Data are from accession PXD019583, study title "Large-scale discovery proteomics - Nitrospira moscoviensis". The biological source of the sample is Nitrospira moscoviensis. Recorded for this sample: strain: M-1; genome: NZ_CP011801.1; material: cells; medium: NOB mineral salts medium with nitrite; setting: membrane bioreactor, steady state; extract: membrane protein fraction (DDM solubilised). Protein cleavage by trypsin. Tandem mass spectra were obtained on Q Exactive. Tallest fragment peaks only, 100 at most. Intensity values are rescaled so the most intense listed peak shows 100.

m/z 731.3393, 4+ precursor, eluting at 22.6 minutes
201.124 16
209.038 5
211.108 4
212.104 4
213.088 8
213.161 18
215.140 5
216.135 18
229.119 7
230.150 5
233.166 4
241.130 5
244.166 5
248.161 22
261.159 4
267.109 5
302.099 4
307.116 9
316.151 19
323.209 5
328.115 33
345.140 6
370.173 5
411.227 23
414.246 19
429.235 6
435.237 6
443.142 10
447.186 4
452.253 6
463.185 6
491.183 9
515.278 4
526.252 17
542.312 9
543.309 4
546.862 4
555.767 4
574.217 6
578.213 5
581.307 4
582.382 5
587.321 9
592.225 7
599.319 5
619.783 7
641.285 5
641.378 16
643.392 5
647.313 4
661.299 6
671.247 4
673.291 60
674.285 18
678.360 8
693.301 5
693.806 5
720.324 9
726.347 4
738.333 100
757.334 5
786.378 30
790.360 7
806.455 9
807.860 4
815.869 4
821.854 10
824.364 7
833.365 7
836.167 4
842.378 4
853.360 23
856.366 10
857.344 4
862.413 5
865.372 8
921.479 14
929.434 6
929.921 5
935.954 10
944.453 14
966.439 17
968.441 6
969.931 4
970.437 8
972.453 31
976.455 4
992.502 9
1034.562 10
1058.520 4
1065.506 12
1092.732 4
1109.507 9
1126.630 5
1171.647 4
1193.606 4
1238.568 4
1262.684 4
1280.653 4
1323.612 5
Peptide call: TREGNDLWHEM[+15.9949]QESKVIDPDDYTK (secure, 99%)
Modifications: oxidation on M11
Chemical formula: C124H188N34O46S
Monoisotopic mass: 2921.3138 Da
Matched intensity: 57%
Bond coverage: 17 of 23
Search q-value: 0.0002
From protein: ATP synthase subunit beta (atpD, A0A0K2G7Z8)
Residues: 192-215
Measured neutral mass: 2921.328 Da
Fragment ions: internal-DP at 213.088 | internal-VI at 213.161 | internal-SK at 216.135 | internal-DL at 229.119 | y2-H2O at 230.150 | b2-NH3 at 241.130 | y2 at 248.161 | internal-HE at 267.109 | internal-DPD at 328.115 | internal-QES at 345.140 | b3-NH3 at 370.173 | y3 at 411.227 | internal-DPDD at 443.142 | y4 at 526.252 | internal-PDDYT at 592.225 | b10++ at 619.783 | y5 at 641.285 | b6 at 673.291 | b11++ at 693.301 | b11++ iso1 at 693.806 | y6-H2O at 720.324 | y6 at 738.333 | b12++ at 757.334 | b7 at 786.378 | b13++ at 821.854 | y7 at 853.360 | b14-H2O++ at 856.366 | b14++ at 865.372 | y8 at 966.439 | b16-H2O++ at 969.931 | b16-NH3++ at 970.437 | b8 at 972.453 | y9 at 1065.506 | b9 at 1109.507 | y10 at 1193.606 | b10 at 1238.568 | y11 at 1280.653
Likely interfering peptide: SLDIIDKSGVPYR (2+), giving b2 at 201.124 | b3 at 316.151 | b4 at 429.235 | y3 at 435.237 | y6 at 678.360 | y7 at 806.455 | y8 at 921.479 | y9 at 1034.562 | y11 at 1262.684